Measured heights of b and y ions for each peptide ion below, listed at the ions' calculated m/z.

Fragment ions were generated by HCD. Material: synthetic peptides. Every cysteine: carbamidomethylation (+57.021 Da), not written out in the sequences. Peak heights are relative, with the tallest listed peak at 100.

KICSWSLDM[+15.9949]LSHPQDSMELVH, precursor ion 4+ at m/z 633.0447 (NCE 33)
1) 156.077 : 100.0% "y1"
2) 242.186 : 2.0% "b2"
3) 255.145 : 14.0% "y2"
4) 368.229 : 3.0% "y3"
5) 381.684 : 1.0% "b6++"
6) 402.217 : 5.0% "b3"
7) 489.249 : 5.0% "b4"
8) 497.272 : 3.0% "y4"
9) 528.245 : 5.0% "y9++"
10) 596.774 : 2.0% "y10++"
11) 640.290 : 3.0% "y11++"
12) 675.328 : 7.0% "b5"
13) 696.832 : 4.0% "y12++"
14) 762.360 : 18.0% "b6"
15) 770.350 : 8.0% "y13++"
16) 827.864 : 14.0% "y14++"
17) 830.371 : 2.0% "y7"
18) 875.444 : 3.0% "b7"
19) 884.406 : 2.0% "y15++"
20) 927.922 : 1.0% "y16++"
21) 990.471 : 5.0% "b8"
22) 1055.483 : 4.0% "y9"

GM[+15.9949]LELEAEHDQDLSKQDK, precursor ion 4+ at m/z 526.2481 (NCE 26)
1) 147.113 : 5.0% "y1"
2) 205.064 : 39.0% "b2"
3) 303.166 : 2.0% "y5++"
4) 318.148 : 10.0% "b3"
5) 359.708 : 10.0% "y6++"
6) 390.198 : 1.0% "y3"
7) 405.198 : 3.0% "y10+++"
8) 447.191 : 2.0% "b4"
9) 471.892 : 7.0% "y12+++"
10) 481.251 : 4.0% "y8++"
11) 514.906 : 8.0% "y13+++"
12) 518.293 : 3.0% "y4"
13) 538.765 : 3.0% "y9++"
14) 552.601 : 35.0% "y14+++"
15) 595.615 : 24.0% "y15+++"
16) 605.325 : 6.0% "y5"
17) 607.294 : 10.0% "y10++"
18) 633.309 : 100.0% "y16+++"
19) 671.815 : 7.0% "y11++"
20) 692.788 : 1.0% "b12++"
21) 707.334 : 18.0% "y12++"
22) 718.409 : 2.0% "y6"
23) 771.855 : 24.0% "y13++"
24) 828.397 : 68.0% "y14++"
25) 892.919 : 18.0% "y15++"
26) 961.495 : 1.0% "y8"

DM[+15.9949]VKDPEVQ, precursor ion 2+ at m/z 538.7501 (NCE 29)
1) 147.076 : 100.0% "y1"
2) 246.145 : 32.0% "y2"
3) 263.070 : 23.0% "b2"
4) 351.660 : 2.0% "b6++"
5) 362.138 : 10.0% "b3"
6) 416.181 : 14.0% "b7++"
7) 465.715 : 5.0% "b8++"
8) 472.240 : 6.0% "y4"
9) 490.233 : 3.0% "b4"
10) 605.260 : 23.0% "b5"
11) 702.313 : 2.0% "b6"
12) 715.362 : 9.0% "y6"
13) 814.430 : 11.0% "y7"
14) 831.355 : 64.0% "b7"
15) 930.424 : 46.0% "b8"

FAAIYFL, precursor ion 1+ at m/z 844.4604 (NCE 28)
1) 219.113 : 20.0% "b2"
2) 279.170 : 17.0% "y2"
3) 290.150 : 100.0% "b3"
4) 403.234 : 29.0% "b4"
5) 442.234 : 8.0% "y3"
6) 566.297 : 16.0% "b5"
7) 713.366 : 5.0% "b6"

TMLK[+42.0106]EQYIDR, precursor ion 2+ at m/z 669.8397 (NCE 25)
1) 175.119 : 9.0% "y1"
2) 233.095 : 52.0% "b2"
3) 290.146 : 17.0% "y2"
4) 346.180 : 14.0% "b3"
5) 403.230 : 13.0% "y3"
6) 497.254 : 13.0% "y7++"
7) 516.285 : 21.0% "b4"
8) 553.796 : 100.0% "y8++"
9) 566.293 : 22.0% "y4"
10) 619.316 : 13.0% "y9++"
11) 645.328 : 9.0% "b5"
12) 694.352 : 28.0% "y5"
13) 773.386 : 5.0% "b6"
14) 823.394 : 69.0% "y6"
15) 936.450 : 5.0% "b7"
16) 993.500 : 52.0% "y7"
17) 1049.534 : 3.0% "b8"
18) 1106.584 : 51.0% "y8"
19) 1164.561 : 2.0% "b9"

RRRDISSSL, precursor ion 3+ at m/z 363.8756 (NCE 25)
1) 132.102 : 100.0% "y1"
2) 219.134 : 34.6% "y2"
3) 235.159 : 19.2% "b3++"
4) 292.672 : 34.6% "b4++"
5) 313.210 : 7.7% "b2"
6) 349.214 : 11.5% "b5++"
7) 392.730 : 11.5% "b6++"
8) 436.246 : 26.9% "b7++"
9) 479.762 : 65.4% "b8++"
10) 506.282 : 3.8% "y5"

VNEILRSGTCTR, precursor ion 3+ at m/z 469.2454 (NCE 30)
1) 175.119 : 3.0% "y1"
2) 214.119 : 8.0% "b2"
3) 343.161 : 3.0% "b3"
4) 419.203 : 7.0% "y7++"
5) 436.197 : 1.0% "y3"
6) 475.745 : 35.0% "y8++"
7) 532.287 : 26.0% "y9++"
8) 594.266 : 2.0% "y5"
9) 596.809 : 61.0% "y10++"
10) 653.830 : 100.0% "y11++"
11) 681.298 : 5.0% "y6"

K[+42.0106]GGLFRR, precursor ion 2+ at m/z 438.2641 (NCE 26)
1) 175.119 : 100.0% "y1"
2) 228.134 : 36.0% "b2"
3) 285.156 : 47.0% "b3"
4) 324.701 : 16.0% "y5++"
5) 353.211 : 20.0% "y6++"
6) 398.240 : 6.0% "b4"
7) 478.288 : 7.0% "y3"
8) 591.373 : 5.0% "y4"
9) 701.409 : 69.0% "b6"
10) 705.415 : 28.0% "y6"

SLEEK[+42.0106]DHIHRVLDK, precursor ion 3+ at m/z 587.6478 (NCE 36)
1) 147.113 : 31.0% "y1"
2) 201.123 : 75.0% "b2"
3) 262.140 : 22.0% "y2"
4) 375.224 : 15.0% "y3"
5) 384.230 : 3.0% "y6++"
6) 474.292 : 11.0% "y4"
7) 509.301 : 34.0% "y8++"
8) 566.815 : 12.0% "y9++"
9) 630.393 : 23.0% "y5"
10) 651.867 : 26.0% "y10++"
11) 693.860 : 4.0% "b11++"
12) 716.389 : 46.0% "y11++"
13) 767.452 : 70.0% "y6"
14) 780.910 : 100.0% "y12++"
15) 837.452 : 4.0% "y13++"
16) 880.536 : 26.0% "y7"
17) 1017.595 : 29.0% "y8"
18) 1132.622 : 12.0% "y9"

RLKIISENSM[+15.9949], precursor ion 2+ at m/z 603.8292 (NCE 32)
1) 166.053 : 96.0% "y1"
2) 253.085 : 100.0% "y2"
3) 270.192 : 8.0% "b2"
4) 367.128 : 20.0% "y3"
5) 398.287 : 21.0% "b3"
6) 420.769 : 7.0% "b7++"
7) 477.790 : 14.0% "b8++"
8) 496.171 : 2.0% "y4"
9) 511.371 : 41.0% "b4"
10) 521.306 : 16.0% "b9++"
11) 583.203 : 16.0% "y5"
12) 624.456 : 79.0% "b5"
13) 696.287 : 6.0% "y6"
14) 711.488 : 21.0% "b6"
15) 840.530 : 59.0% "b7"
16) 954.573 : 79.0% "b8"
17) 1041.605 : 25.0% "b9"